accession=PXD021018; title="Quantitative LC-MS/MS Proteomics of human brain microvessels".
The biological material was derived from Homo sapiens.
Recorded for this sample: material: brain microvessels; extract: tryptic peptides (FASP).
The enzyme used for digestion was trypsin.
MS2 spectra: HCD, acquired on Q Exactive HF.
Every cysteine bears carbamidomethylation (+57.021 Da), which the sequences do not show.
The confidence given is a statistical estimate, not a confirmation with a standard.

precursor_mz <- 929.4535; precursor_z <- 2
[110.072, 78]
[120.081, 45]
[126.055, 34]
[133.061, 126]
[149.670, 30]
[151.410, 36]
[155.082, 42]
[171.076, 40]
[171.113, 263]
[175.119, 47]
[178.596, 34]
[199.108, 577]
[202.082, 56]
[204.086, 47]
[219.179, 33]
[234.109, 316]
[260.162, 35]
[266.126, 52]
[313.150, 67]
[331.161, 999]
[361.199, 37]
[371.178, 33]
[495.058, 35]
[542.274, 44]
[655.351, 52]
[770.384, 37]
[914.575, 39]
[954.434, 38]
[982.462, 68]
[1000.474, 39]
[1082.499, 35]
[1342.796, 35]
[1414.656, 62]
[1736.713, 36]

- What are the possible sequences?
  HQLYIDETVNSNIPTN
P(correct): 99%
Competing matches: none

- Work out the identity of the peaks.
  * 110.072 = Imm-H
* 133.061 = y1
* 171.113 = internal PT-CO
* 199.108 = internal PT
* 202.082 = internal NS
* 234.109 = y2
* 266.126 = b2
* 313.150 = y3-H2O
* 331.161 = y3
* 361.199 = b3-H2O
* 542.274 = b4
* 655.351 = b5
* 770.384 = b6
* 982.462 = b8-H2O
* 1000.474 = b8
* 1414.656 = b12